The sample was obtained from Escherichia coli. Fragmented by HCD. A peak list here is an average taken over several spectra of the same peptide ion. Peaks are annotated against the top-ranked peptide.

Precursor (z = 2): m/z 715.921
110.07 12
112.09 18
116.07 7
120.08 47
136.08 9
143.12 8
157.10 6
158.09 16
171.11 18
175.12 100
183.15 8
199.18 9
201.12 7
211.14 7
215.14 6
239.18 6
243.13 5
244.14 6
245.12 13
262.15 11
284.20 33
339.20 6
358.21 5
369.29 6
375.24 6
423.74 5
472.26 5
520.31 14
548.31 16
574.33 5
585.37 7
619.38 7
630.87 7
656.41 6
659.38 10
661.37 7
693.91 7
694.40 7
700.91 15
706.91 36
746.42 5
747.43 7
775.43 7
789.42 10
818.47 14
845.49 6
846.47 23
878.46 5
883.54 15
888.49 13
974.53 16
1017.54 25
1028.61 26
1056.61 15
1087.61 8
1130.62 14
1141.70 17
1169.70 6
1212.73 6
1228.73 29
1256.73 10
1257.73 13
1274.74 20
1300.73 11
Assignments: 175.12 -> y1, 262.15 -> y2, 375.24 -> y3, 585.37 -> y5, 656.41 -> y6, 883.54 -> y8, 574.33 -> y10++, 630.87 -> y11++, 659.38 -> y12++, 171.11 -> b2, 284.20 -> b3, 548.31 -> b5, 775.43 -> b7, 846.47 -> b8, 1056.61 -> b10, 1169.70 -> b11, 1256.73 -> b12, 158.09 -> y1-NH3, 244.14 -> y2-H2O, 245.12 -> y2-NH3, 358.21 -> y3-NH3, 1017.54 -> y9-NH3, 1130.62 -> y10-NH3, 1300.73 -> y12-NH3, 143.12 -> a2, 520.31 -> a5, 747.43 -> a7, 818.47 -> a8, 1028.61 -> a10, 1141.70 -> a11, 1228.73 -> a12, 706.91 -> parent-H2O++, 183.15 -> int PI-CO, 201.12 -> int LS, 211.14 -> int PI, 112.09 -> imm. R-NH3, 1257.73 -> b12 13C
Suggested sequence: LGLIEVQAPILSR + a sodium ion in place of a proton (+21.982 Da) (site open)
Assignment confidence: 0.99
Alternative assignments: n/a
From protein: Aspartate--ammonia ligase (asnA, P00963); Residues: 27-39